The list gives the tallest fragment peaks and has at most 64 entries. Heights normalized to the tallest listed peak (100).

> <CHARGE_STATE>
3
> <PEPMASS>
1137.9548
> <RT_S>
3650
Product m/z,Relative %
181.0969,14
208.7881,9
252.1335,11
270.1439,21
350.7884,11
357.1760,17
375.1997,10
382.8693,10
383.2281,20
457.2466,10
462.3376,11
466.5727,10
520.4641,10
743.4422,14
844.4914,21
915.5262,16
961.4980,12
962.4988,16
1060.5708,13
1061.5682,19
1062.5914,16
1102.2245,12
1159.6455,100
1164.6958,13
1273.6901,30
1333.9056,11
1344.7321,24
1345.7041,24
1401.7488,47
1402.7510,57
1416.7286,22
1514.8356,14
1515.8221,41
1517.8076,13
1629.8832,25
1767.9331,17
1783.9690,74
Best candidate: GKEVYDGLVVVDAAVIPTALGANPFATIAALAER - 0.90
Formula: C155H251N39O47
Calculated monoisotopic mass: 3410.8450 Da
Error: -0.7 ppm
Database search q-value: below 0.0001
Source protein: Cholesterol oxidase (CTHT_0027980, G0S7F7)
Protein's organism: Chaetomium thermophilum
Stretches of unproven order: G1-V9, D12-A13, P17-A19, N23-P24, I28-L31, A32-R34
Peak identities:
- b11, 1159.65
- y18, 1783.97
- y14 13C, 1402.75
- y14, 1401.75
- b15, 1515.82
- y12, 1273.69
- y13, 1344.73
- b13, 1345.70
- b14, 1416.73
- int PTA, 270.14
- y8, 844.49
- int IPTA, 383.23
- b22-NH3 2+, 1061.57
- int VDAA, 357.18
- y10, 1062.59
- y9, 915.53
- y7, 743.44
- y15, 1514.84
- b10, 1060.57
- b9, 961.50
- int PTA-H2O, 252.13
- y3, 375.20

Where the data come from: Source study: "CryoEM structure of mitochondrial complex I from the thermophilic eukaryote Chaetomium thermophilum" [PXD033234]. Source organism: Thermochaetoides thermophila. Experimental condition: material: purified mitochondrial complex I. enzyme=trypsin. Acquired on Orbitrap Fusion Lumos with HCD.